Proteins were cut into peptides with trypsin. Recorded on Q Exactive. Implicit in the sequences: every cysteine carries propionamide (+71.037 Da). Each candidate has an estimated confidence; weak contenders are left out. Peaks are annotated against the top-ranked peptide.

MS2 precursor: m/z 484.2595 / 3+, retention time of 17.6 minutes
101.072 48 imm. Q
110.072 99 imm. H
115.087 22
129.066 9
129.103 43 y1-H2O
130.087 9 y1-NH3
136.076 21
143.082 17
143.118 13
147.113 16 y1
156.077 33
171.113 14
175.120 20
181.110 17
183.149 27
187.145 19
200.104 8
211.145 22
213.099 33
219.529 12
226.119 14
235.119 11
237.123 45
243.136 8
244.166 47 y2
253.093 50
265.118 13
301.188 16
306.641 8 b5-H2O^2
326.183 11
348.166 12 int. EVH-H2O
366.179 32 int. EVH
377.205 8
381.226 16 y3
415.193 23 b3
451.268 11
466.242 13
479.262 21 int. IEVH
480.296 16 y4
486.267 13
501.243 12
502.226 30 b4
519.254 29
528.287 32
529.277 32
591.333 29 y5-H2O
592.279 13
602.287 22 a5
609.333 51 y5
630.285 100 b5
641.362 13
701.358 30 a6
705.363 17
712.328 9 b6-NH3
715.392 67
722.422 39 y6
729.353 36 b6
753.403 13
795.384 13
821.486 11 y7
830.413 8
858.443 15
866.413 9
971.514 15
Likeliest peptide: REESQVIEVHPK (99%)
Modifications: none
Formula: C62H103N19O21
Calculated mass: 1449.7576 Da
Mass error: -0.6 ppm
Backbone bonds with an ion: 9 of 11
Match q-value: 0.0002
Neutral mass: 1449.757 Da
Stretches of unproven order: R1-E3